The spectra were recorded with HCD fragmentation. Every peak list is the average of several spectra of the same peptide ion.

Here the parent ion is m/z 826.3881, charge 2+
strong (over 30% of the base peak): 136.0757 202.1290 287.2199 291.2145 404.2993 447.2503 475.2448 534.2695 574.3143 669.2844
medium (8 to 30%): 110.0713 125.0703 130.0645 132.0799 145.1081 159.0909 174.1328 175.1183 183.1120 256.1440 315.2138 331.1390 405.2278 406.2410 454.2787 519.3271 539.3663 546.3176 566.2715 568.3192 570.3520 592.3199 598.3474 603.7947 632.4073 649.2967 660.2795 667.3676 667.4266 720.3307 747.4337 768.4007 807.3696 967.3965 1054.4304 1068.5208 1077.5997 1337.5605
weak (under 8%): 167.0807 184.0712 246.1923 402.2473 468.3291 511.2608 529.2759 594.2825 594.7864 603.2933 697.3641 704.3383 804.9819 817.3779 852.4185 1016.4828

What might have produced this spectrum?
[iTRAQ4plex]-GLPWSC[Carbamidomethyl]SADEVMR
Confidence: firm

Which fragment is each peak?
y_4 = 534.2695; b_1 = 202.1290; a_2 = 287.2199; y_11++ = 669.2844; y_9 = 1054.4304; a_1 = 174.1328; b_4 = 598.3474; a_4 = 570.3520; y_3 = 405.2278; tag ion = 145.1081; y_7 = 807.3696; y_8 = 967.3965; b_5-H2O = 667.3676; y_1 = 175.1183; y_11 = 1337.5605; y_11-H2O++ = 660.2795; y_5 = 649.2967; imm(W) = 159.0909; b_2 = 315.2138; y_6 = 720.3307; prec-H2O++ = 817.3779

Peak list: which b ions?
b1, b2 and b4.

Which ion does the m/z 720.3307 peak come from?
The ion observed at m/z 720.3307 is y_6. It represents the last 6 residues (ADEVMR), charge 1+.

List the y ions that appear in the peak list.
y1, y3, y4, y5, y6, y7, y8, y9 and y11.